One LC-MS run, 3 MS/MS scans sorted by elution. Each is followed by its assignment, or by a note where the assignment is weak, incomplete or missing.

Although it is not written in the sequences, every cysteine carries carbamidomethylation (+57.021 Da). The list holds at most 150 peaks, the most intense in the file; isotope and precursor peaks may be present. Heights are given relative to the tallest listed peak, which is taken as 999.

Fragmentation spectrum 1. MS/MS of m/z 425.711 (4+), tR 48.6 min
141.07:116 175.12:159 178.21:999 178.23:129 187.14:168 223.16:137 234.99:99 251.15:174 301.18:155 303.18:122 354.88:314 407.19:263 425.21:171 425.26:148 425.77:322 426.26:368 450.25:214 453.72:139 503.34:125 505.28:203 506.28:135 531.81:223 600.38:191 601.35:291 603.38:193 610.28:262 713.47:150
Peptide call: KDYLQAEK[+114.0429]CFQR 80%; else K[+114.0429]DYLQAEKCFQR 5%
Species: Homo sapiens
Marked peaks (top candidate): 175.12 is y1; 303.18 is y2; 407.19 is b3; 450.25 is y3; 610.28 is y4

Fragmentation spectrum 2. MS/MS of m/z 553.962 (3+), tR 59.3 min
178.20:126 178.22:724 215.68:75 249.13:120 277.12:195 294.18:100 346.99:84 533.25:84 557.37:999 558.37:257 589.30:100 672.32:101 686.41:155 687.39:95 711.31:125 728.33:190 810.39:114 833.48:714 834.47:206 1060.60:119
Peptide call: DNK[+114.0429]QAGVFEPTIVK 90%
Modifications: a diglycine remnant of ubiquitin on K3 | Molecular formula: C73H118N20O24 | Explained intensity: 61% | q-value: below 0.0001 | Species: Homo sapiens | Stretches of unproven order: D1-Q4, A5-G6, P10-K14
Marked peaks: 249.13 is internal FE-CO; 277.12 is internal FE; 557.37 is y5; 558.37 is y5 iso1; 686.41 is y6; 711.31 is b6-NH3; 728.33 is b6; 833.48 is y7; 1060.60 is y10

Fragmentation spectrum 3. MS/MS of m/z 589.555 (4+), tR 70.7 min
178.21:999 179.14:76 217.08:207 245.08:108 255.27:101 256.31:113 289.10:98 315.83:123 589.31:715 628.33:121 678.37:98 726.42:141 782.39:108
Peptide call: DETK[+114.0429]TQAIVCQQLDLTHLK 60%; else anything else 40%
Marked peaks: 217.08 is a2; 245.08 is b2; 628.33 is y10++; 726.42 is y6

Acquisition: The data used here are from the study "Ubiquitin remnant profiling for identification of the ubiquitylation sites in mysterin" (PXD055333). The sample under study is from Homo sapiens. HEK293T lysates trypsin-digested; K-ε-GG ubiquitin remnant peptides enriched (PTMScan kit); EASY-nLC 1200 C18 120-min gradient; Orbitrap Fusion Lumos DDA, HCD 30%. Recorded for this sample: strain: HEK293T; material: cells; extract: K-ε-GG ubiquitin remnant peptide enrichment. The proteins were cleaved with trypsin. The peptide ions were fragmented by HCD; the mass spectrometer was Orbitrap Fusion Lumos.